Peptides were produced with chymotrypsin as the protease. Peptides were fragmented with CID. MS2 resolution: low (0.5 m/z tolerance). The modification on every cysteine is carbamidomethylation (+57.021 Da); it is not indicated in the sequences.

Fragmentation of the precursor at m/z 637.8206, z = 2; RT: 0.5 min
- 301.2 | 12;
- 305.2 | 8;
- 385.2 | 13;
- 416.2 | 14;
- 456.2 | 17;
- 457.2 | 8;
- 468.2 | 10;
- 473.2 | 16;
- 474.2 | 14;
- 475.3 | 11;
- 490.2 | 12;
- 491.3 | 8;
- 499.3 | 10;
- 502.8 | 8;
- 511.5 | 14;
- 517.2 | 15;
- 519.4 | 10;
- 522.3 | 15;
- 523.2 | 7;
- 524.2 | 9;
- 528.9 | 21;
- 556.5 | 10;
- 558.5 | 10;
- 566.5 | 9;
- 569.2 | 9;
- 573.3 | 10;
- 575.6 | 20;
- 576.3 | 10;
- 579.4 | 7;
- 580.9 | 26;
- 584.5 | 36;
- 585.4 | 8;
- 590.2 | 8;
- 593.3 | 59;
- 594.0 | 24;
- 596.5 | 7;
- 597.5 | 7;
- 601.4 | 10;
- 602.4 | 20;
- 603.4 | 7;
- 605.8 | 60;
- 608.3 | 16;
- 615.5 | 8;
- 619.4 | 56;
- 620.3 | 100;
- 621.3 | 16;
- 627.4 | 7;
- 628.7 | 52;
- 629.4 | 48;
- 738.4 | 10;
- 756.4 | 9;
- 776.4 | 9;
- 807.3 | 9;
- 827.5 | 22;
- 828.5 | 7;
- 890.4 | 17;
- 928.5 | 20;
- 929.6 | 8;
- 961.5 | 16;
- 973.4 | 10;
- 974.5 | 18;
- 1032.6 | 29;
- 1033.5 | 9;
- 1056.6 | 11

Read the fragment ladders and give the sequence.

Precursor m/z = 637.8206, charge = 2+, neutral mass = 1273.627 Da.

From the C-terminus, the y series, with water plus one proton (19.018) as its origin:
y ion 519.4: +500.4 = a gap that this step does not resolve
y ion 776.4: +257.0 = maybe A + W, or C(+57.02) + P, or E + K/Q, or R + T; order not shown
y ion 890.4: +114.0 = N
y ion 961.5: +71.1 = A
y ion 1032.6: +71.1 = A
Difference between MH+ and the last y ion: 242.0 = maybe E + L/I, or K/Q + N; order not shown

Take a proton (1.007) as the start and read the b series from the N-terminus:
b ion 385.2: +384.2 = a gap that this step does not resolve
b ion 499.3: +114.1 = N
b ion 627.4: +128.1 = K/Q
b ion 756.4: +129.0 = E
b ion 827.5: +71.1 = A
b ion 928.5: +101.0 = T
b ion 1056.6: +128.1 = K/Q
The last b ion falls 200.0 short of MH+ minus water, which corresponds to maybe A + E, or L/I + S, or T + V; order not shown

These steps get as far as <242.0>AAN(K/Q)EAT(K/Q)<200.0>, leaving the gaps open.

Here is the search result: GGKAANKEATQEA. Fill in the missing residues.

242.0 = GGK (calculated 242.138)
200.0 = EA (calculated 200.080)
Its calculated mass is 1273.626 Da, and the precursor gives 1273.627.

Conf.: near certain, 99%
Interpreted peaks:
- 385.2: b5
- 499.3: b6
- 519.4: y5
- 580.9: y11²⁺
- 593.3: b12²⁺
- 627.4: b7
- 628.7: prec-H2O²⁺
- 738.4: b8-H2O
- 756.4: b8
- 776.4: y7
- 827.5: b9
- 828.5: b9+i
- 890.4: y8
- 928.5: b10
- 929.6: b10+i
- 961.5: y9
- 1032.6: y10
- 1033.5: y10+i
- 1056.6: b11